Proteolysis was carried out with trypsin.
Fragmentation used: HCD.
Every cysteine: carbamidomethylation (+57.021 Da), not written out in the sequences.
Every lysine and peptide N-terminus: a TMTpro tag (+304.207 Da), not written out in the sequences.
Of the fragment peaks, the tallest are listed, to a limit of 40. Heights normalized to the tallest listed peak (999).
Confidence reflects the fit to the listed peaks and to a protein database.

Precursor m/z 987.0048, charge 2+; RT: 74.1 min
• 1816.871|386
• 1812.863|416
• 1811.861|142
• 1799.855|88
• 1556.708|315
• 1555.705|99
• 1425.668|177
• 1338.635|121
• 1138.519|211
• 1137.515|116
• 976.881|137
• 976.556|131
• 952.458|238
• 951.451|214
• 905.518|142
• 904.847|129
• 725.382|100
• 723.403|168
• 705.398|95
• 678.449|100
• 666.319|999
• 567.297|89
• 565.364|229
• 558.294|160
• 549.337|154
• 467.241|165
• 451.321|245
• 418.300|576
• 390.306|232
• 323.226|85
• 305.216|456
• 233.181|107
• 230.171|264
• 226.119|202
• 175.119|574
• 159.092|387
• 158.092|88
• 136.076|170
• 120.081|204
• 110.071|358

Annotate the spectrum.
- y1 +R, 175.119
- y5, 666.319
- y8 +GID, 951.451
- y10 +GE, 1137.515
- y14, 1555.705
- b1 +I, 418.300
- b2 +M, 549.337
- b4 +SS, 723.403
- y1-NH3, 158.092
- b4-H2O, 705.398
- a1, 390.306
- immonium F, 120.081
- cleaved tag, 305.216
- y8 iso1, 952.458

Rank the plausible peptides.
  IMSSIGEGIDFSQER [high]

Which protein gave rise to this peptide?
Ankyrin repeat and SAM domain-containing protein 1A (ANKS1A, Q92625), residues 674 to 688.

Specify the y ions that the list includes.
y1, y5, y8, y10 and y14.